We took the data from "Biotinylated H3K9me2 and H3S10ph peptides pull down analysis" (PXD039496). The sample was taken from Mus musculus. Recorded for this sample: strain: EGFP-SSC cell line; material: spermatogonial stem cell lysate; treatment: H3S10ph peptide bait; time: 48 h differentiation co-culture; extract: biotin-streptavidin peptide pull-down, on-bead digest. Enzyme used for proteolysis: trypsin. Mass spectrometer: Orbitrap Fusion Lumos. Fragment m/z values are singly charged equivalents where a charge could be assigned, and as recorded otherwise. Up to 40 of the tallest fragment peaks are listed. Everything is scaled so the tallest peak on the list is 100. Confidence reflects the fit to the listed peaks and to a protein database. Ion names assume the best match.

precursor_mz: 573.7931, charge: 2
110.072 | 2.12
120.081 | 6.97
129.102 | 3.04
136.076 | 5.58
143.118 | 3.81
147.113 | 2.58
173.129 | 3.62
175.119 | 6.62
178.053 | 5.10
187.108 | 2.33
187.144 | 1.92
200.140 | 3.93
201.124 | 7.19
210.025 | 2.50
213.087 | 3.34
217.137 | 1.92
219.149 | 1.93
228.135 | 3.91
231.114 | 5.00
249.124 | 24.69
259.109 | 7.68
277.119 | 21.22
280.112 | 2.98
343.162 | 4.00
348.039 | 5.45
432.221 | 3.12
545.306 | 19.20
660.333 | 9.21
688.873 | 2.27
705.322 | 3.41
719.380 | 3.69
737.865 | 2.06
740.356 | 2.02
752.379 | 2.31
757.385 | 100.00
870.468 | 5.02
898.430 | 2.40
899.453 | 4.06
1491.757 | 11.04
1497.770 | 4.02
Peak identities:
y1 175.119
y3 432.221
y4 545.306
y5 660.333
y6 757.385
y7 870.468
b2 277.119
y6-NH3 740.356
b2-H2O 259.109
a2 249.124
int PD 213.087
immonium F 120.081
Best candidate: EFIPDIQER
Posterior probability: 0.99
Alternatives: nothing close
PTMs: none
Molecular formula: C51H79N13O17
Monoisotopic mass: 1145.5717 Da
Precursor mass error: -0.0 ppm
Backbone bonds with an ion: 6 of 8
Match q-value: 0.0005
Source protein: Transcription termination factor 1 (Ttf1, Q62187)
Stretches of unproven order: E1-F2, Q7-E8